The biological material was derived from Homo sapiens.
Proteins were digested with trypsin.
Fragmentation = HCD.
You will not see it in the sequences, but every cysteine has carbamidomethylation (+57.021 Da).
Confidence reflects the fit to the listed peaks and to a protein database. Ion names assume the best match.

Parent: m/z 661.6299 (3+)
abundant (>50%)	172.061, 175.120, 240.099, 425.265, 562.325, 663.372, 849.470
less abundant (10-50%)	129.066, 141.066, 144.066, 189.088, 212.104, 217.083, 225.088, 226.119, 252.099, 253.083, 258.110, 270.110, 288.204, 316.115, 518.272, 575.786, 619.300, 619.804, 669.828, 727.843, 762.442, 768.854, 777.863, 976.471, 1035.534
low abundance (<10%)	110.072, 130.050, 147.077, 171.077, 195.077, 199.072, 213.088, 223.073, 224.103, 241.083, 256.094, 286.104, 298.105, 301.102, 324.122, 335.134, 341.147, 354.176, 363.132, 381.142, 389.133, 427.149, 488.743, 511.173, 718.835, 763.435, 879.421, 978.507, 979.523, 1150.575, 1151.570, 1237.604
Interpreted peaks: y1 at 175.120, y2 at 288.204, y3 at 425.265, y4 at 562.325, y5 at 663.372, y6 at 762.442, y7 at 849.470, y8 at 978.507, y9 at 1035.534, y9²⁺ at 518.272, y10 at 1150.575, y10²⁺ at 575.786, y11 at 1237.604, y11²⁺ at 619.300, y12²⁺ at 669.828, y14²⁺ at 777.863, b1 at 172.061, b2 at 301.102, y13-NH3²⁺ at 718.835, y14-H2O²⁺ at 768.854, a1 at 144.066, internal TS-H2O at 171.077, internal TS at 189.088, internal TD-H2O at 199.072, internal TD at 217.083, internal EQ-H2O at 240.099, internal EQ at 258.110, internal SDGE at 389.133, imm. H at 110.072, y11²⁺ isotope at 619.804, y10 isotope at 1151.570
Possible identities:
* [Acetyl]-EEQTDTSDGESVTHHIR (99%)
Elemental formula: C79H123N25O35 | Monoisotopic mass: 1981.8613 Da | Precursor mass error: +3.3 ppm | Intensity explained: 72% | Measured neutral mass: 1981.868 Da